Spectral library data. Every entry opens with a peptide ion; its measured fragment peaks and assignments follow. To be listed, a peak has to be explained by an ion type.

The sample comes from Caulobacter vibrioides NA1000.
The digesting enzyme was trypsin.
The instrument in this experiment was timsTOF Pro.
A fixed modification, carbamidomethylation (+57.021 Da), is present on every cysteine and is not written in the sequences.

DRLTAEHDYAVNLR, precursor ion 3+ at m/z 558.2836
1672.843   100 (p)
938.435   34 (b8)
686.346   26 (b6)
735.414   24 (y6)
850.443   22 (y7)
469.721   17 (b8^2)
412.206   16 (b7^2)
572.352   14 (y5)
501.314   10 (y4)
1101.499   10 (b9)
658.353   8 (a6)
519.940   7 (y13^3)
586.769   6 (b10^2)
1401.723   3 (y12)
385.222   3 (b3)
920.427   3 (b8-H2O)
494.258   3 (y8^2)
644.817   2 (y11^2)
402.241   2 (y3)
403.205   2 (b7-H2O^2)
540.280   2 (b5-NH3)
271.174   1 (y2-NH3)
334.176   1 (int(YAV))
368.195   1 (b3-NH3)
350.133   1 (int(DYA))
Match probability: 99%

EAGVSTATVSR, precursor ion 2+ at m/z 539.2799
721.385   100 (y7)
634.352   31 (y6)
877.470   26 (y9)
533.305   23 (y5)
361.218   6 (y3)
426.194   5 (b5-H2O)
339.165   3 (b4-H2O)
859.473   3 (y9-H2O)
703.381   3 (y7-H2O)
948.515   3 (y10)
820.448   3 (y8)
201.090   3 (b2)
Match probability: 99%

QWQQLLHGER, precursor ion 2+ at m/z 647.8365
498.241   100 (y4)
361.184   57 (y3)
852.468   56 (y7)
611.321   53 (y5)
554.237   45 (b4-NH3)
724.408   36 (y6)
443.203   34 (b3)
287.149   28 (a2)
490.769   23 (y8^2)
667.319   22 (b5-NH3)
315.142   20 (b2)
287.139   17 (y2-NH3)
980.512   17 (y8)
707.388   15 (y6-NH3)
426.185   13 (b3-NH3)
963.487   7 (y8-NH3)
Match probability: 99%

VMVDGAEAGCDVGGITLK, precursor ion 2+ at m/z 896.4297
1791.864   100 (p)
1090.559   14 (y11)
773.347   12 (b8)
361.241   10 (y3)
702.316   8 (b7)
231.114   8 (b2)
687.433   7 (y7)
588.369   7 (y6)
1219.604   7 (y12)
573.270   6 (b6)
474.325   5 (y4)
830.371   4 (b9)
962.495   4 (y9)
445.205   4 (b4)
531.351   4 (y5)
343.158   4 (int(VDGA))
1462.688   3 (y15)
260.195   3 (y2)
802.469   3 (y8)
781.377   2 (y16^2)
Match probability: 99%